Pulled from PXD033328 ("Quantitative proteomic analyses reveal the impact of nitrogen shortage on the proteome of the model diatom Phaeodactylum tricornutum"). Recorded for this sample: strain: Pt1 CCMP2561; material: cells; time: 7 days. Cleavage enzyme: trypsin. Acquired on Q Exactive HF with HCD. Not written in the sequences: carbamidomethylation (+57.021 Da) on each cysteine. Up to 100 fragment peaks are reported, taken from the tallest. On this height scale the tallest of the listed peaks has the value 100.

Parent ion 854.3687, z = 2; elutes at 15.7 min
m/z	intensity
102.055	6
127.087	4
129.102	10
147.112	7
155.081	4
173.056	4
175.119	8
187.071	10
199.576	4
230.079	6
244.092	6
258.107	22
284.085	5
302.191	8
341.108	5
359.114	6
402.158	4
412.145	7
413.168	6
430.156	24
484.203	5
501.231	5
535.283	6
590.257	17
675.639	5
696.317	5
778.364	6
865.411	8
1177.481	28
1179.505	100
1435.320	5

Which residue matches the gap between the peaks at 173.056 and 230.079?
Gap 57.023: glycine (G), residue mass 57.021.

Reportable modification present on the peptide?
None to report.

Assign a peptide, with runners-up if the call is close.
{"DGGEAVPGCSGGESVSSR": "high"}

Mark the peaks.
102.06  E immonium
127.09  internal PG-CO
155.08  internal PG
173.06  b2
175.12  y1
187.07  internal GE
230.08  b3
244.09  internal GGE
258.11  internal GEA
341.11  b4-H2O
402.16  a5
412.15  b5-H2O
430.16  b5
535.28  y5
590.26  y12++
778.36  y8
1179.51  y12

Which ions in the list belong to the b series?
b2, b3 and b5.

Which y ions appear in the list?
y1, y5, y8 and y12.

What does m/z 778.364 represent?
The ion observed at m/z 778.364 is y8. It represents the last 8 residues (GGESVSSR), charge 1+.

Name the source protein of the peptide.
Frustulin 3 (Fru3, B7FWP1), residues 88 to 105.